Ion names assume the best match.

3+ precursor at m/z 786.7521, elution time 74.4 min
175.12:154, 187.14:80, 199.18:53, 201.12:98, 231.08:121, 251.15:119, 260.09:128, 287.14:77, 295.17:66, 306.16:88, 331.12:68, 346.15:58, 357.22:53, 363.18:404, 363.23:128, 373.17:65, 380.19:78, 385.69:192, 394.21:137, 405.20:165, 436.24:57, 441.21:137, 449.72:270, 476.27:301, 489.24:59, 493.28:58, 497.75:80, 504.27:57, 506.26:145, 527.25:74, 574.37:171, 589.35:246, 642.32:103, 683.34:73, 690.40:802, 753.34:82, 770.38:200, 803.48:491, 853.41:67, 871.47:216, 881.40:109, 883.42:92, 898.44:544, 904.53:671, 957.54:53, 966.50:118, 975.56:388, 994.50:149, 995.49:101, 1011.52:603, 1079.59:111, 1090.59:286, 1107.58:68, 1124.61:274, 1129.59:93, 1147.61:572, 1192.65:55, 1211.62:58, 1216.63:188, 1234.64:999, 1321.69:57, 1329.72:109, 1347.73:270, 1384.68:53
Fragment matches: 175.12 y1 +R, 306.16 y2 +M, 363.18 y3 +G, 476.27 y4 +I, 589.35 y5 +L, 690.40 y6 +T, 803.48 y7 +L, 904.53 y8 +T, 975.56 y9 +A, 1090.59 y10 +N(deam), 1147.61 y11 +G, 1234.64 y12 +S, 1347.73 y13 +L, 357.22 b3 +KLD, 642.32 b6 +NGN, 770.38 b7 +Q, 385.69 b7(2+), 898.44 b8 +Q, 449.72 b8(2+), 1011.52 b9 +L, 506.26 b9(2+), 1124.61 b10 +L, 346.15 y3-17, 1129.59 y11-18, 1216.63 y12-18, 1329.72 y13-18, 881.40 b8-17, 441.21 b8-17(2+), 994.50 b9-17, 497.75 b9-17(2+), 1107.58 b10-17, 683.34 b13-18(2+), 201.12 int. LS, 260.09 int. SGN(deam), 331.12 int. SGN(deam)A, 373.17 int. LSGN(deam)
Candidate sequences:
1. KLDNGNQQLLSGN(deam)ATLTLIGMR [0.99]
Mods: deamidation on N13
Elemental formula: C99H172N30O34S
Theoretical neutral mass: 2357.2373 Da
Precursor error: -1.2 ppm
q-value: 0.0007
Observed mass: 2357.234 Da

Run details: This one is from Cricetulus griseus. Conditions of this sample: strain: CHO cells; material: cells; extract: cell surface capture N-glycopeptides (biotin hydrazide, streptavidin, PNGaseF release). Enzyme used for proteolysis: trypsin. Instrument of acquisition: Q Exactive HF-X.